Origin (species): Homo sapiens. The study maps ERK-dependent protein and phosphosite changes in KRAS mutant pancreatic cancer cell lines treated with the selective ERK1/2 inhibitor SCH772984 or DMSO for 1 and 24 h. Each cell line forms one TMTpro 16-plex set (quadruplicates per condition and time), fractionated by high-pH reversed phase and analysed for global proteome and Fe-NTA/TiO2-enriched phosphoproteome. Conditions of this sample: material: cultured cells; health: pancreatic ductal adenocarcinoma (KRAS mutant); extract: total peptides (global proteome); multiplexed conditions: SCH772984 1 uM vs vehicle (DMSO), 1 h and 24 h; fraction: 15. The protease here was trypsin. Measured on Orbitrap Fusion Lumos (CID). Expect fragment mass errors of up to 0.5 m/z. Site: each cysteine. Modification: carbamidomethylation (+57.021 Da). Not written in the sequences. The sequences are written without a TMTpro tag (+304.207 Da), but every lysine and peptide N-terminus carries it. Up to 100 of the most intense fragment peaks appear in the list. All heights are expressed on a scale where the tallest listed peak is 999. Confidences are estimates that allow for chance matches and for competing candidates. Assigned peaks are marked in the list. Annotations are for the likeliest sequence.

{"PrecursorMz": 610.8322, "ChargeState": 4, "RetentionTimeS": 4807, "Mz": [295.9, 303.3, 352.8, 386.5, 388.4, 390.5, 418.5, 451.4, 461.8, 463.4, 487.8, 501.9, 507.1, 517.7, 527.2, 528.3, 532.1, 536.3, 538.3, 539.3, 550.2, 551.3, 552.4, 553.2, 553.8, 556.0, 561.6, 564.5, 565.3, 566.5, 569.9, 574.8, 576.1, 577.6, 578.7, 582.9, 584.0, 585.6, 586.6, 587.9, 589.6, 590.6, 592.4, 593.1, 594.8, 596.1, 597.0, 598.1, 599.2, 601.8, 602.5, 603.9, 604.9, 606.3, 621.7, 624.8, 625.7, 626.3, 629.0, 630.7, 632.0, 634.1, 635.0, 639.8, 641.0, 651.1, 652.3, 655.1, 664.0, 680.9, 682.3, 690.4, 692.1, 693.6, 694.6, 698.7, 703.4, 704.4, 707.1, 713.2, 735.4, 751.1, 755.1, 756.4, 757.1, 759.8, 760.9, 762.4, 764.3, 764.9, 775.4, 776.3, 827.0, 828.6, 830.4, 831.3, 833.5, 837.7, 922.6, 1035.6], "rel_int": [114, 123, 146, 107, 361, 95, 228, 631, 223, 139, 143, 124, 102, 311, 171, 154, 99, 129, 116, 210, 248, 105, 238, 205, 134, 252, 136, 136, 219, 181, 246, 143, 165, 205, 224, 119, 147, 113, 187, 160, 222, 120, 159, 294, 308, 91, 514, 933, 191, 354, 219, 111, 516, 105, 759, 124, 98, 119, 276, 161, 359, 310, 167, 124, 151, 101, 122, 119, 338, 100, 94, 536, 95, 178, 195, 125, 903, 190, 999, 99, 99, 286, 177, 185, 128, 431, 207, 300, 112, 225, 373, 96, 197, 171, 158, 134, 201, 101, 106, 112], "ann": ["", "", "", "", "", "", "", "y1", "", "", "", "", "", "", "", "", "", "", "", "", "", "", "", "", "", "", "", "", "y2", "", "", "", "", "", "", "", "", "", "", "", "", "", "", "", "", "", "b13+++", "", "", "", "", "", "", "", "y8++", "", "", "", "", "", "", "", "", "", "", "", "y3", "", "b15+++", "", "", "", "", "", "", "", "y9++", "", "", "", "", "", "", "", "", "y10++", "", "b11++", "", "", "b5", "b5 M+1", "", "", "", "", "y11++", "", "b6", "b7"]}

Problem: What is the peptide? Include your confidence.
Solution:
- ATLNAFLYHMGQHSNK, probability 99%

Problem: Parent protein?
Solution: ATPase family AAA domain-containing protein 3B (ATAD3B, Q5T9A4), residues 431 to 446.

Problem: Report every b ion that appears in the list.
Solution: b5, b6, b7, b11, b13 and b15.

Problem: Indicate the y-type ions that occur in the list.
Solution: y1, y2, y3, y8, y9, y10 and y11.